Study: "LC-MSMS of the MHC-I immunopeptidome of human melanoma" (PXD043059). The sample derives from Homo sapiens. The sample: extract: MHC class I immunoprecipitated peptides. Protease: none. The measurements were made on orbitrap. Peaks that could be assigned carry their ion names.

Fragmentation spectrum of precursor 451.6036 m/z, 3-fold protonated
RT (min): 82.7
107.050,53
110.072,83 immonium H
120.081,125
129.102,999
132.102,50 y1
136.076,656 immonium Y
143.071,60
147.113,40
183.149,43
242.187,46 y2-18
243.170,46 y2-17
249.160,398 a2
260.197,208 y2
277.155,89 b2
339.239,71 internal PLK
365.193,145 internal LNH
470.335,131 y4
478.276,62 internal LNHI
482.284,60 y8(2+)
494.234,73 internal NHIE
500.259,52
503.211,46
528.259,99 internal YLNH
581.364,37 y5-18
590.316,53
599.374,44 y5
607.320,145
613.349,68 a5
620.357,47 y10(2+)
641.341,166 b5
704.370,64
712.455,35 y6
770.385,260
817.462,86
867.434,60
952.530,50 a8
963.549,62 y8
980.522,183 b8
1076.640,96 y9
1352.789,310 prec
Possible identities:
* IYLNHIEPLKI, almost certain, 99%
Calculated mass: 1351.7864 Da; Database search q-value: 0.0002; Precursor neutral mass: 1351.789 Da